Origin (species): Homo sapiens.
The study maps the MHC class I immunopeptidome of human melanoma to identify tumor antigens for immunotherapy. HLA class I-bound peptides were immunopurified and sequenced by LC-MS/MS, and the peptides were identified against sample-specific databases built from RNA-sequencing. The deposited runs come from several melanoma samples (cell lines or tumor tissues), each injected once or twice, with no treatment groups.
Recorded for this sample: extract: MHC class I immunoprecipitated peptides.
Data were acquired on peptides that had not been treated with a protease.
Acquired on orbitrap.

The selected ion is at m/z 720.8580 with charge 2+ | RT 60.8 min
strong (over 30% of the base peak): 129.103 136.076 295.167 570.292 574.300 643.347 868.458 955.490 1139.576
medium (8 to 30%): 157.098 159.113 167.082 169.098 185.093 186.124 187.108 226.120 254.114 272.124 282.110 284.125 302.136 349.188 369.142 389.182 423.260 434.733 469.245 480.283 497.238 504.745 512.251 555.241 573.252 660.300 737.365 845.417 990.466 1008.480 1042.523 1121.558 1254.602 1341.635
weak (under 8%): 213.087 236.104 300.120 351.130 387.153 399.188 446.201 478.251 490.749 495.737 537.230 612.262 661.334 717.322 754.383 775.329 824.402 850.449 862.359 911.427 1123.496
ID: VSDPSSPQYGKYL
Confidence: 0.99
Formula: C65H97N15O22; Calculated monoisotopic mass: 1439.6933 Da; Mass error: +5.7 ppm; Matched intensity: 83%; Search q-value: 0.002; Protein match: Tripeptidyl-peptidase 1 (TPP1, O14773); Position in protein: 68-80; Species: Homo sapiens; Precursor neutral mass: 1439.701 Da
Peak assignments: y7 868.458, y10 1139.576, y10^2 570.292, imm Y 136.076, int(PQYGK) 574.300, y8 955.490, y2 295.167, y5 643.347, b3-18 284.125, y9 1042.523, a2 159.113, y4 480.283, int(PS) 185.093, int(YGK) 349.188, int(PSS-18) 254.114, int(GK) 186.124, b2 187.108, int(PQ) 226.120, y12 1341.635, y10-18 1121.558, y11 1254.602, b3 302.136, int(PQY) 389.182, int(PQYGKY) 737.365, b6-18 555.241, y7^2 434.733, int(PSS) 272.124, y8-18^2 469.245, b2-18 169.098, int(YGKY) 512.251, int(PSSPQY) 660.300, int(PSSPQ) 497.238, b6 573.252, int(PS-28) 157.098, y3 423.260, int(PS-18) 167.082, int(SDP-18) 282.110, int(DP) 213.087, int(SDP) 300.120, int(PQYG) 446.201, y6-17 754.383, y8^2 478.251, int(SDPS) 387.153, b4 399.188